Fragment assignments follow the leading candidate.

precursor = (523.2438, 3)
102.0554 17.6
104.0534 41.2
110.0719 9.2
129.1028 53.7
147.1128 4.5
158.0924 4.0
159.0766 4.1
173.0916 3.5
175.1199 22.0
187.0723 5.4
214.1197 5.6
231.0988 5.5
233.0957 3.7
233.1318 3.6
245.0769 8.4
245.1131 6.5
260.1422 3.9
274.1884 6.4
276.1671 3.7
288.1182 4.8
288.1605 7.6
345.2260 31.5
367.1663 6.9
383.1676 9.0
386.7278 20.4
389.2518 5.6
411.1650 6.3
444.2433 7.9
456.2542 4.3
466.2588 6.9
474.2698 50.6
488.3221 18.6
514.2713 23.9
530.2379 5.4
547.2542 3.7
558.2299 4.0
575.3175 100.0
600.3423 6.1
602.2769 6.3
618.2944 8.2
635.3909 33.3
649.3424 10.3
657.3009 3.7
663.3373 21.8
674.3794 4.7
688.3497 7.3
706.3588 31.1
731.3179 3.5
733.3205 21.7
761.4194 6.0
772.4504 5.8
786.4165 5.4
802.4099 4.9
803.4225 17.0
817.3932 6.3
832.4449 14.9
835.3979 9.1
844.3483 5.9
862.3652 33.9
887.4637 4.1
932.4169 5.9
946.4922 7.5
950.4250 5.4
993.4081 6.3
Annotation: Imm-E 102.0554 | Imm-M 104.0534 | y1-NH3 158.0924 | int. GE-CO 159.0766 | int. TA 173.0916 | y1 175.1199 | int. GE 187.0723 | int. ET 231.0988 | int. MT 233.0957 | int. DE 245.0769 | b2 260.1422 | y2 274.1884 | int. GET 288.1182 | y5++ 288.1605 | y3 345.2260 | b7++ 367.1663 | y4-H2O 456.2542 | y4 474.2698 | b5 547.2542 | y5 575.3175 | b6 618.2944 | y6-H2O 688.3497 | y6 706.3588 | b7 733.3205 | y7-H2O 817.3932 | y7 835.3979 | b8-H2O 844.3483 | b8 862.3652 | y8-H2O 932.4169 | y8 950.4250 | b9 993.4081
Proposed peptide: MKGETADEMTEAVR, probability 0.95
PTMs: none
Chemical formula: C62H106N18O25S2
Calculated mass: 1566.7018 Da
Mass error: +5.0 ppm
Share of listed intensity explained: 58%
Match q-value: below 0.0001
Protein match: Anthranilate phosphoribosyltransferase (trpD, Q72EV1)
Residues: 48-61

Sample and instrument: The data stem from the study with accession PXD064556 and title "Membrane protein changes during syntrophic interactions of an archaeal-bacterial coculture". Species listed for the study: Nitratidesulfovibrio vulgaris str. Hildenborough and Methanococcus maripaludis S2. Conditions of this sample: material: whole cells; medium: CCMA medium, anaerobic, 37 °C; time: stationary phase. Proteins were digested with trypsin. Data were collected with HCD fragmentation on Orbitrap Exploris 480.